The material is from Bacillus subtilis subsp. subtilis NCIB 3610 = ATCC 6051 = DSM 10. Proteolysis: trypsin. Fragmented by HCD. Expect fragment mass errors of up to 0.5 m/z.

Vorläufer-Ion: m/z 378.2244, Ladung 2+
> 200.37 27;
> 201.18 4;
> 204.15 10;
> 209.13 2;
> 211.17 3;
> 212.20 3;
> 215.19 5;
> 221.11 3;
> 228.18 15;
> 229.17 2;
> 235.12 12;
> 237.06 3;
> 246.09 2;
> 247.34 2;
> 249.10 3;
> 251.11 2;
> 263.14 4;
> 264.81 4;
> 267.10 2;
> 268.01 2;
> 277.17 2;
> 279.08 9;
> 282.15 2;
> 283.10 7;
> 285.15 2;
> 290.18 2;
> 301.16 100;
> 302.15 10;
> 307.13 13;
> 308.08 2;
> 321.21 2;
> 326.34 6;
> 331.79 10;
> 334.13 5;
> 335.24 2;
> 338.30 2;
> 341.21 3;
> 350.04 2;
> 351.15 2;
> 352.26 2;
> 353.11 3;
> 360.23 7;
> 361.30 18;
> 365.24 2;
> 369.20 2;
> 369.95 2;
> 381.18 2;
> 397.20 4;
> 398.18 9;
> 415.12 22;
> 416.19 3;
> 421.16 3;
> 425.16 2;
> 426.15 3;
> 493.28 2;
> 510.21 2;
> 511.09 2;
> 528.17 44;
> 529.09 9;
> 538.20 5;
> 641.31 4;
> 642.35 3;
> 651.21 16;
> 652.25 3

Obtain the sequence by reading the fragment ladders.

With a charge of 2+, the precursor at m/z 378.2244 amounts to 754.434 Da as a neutral molecule.

Reading the y ions from the C-terminus, with water plus a proton (19.018) as the start:
y2 204.15: +185.13 = possibly A + N, or G + K/Q
y3 301.16: +97.01 = P
y4 415.12: +113.96 = N
y5 528.17: +113.05 = L/I
y6 641.31: +113.14 = L/I
Remaining mass between the last y ion and MH+: 114.13 = N

Start at 1.007 (a proton) and follow the b series from the N-terminus:
b2 228.18: +227.17 = possibly A + R, or K/Q + V, or L/I + N
b3 341.21: +113.03 = L/I

Putting the steps together: NLLNP{185.13}. This is not a full sequence. L = Leu or Ile.

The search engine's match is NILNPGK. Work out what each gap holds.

185.13 Da is GK, whose residues add up to 185.116.
Total: 754.434 Da calculated, 754.434 Da from the precursor.

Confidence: high, 99%
Marked peaks: 204.15 y2+; 301.16 y3+; 415.12 y4+; 528.17 y5+; 641.31 y6+; 228.18 b2+; 341.21 b3+; 283.10 y3-H2O+; 398.18 y4-NH3+; 211.17 b2-NH3+; 416.19 y4+ M+1; 529.09 y5+ M+1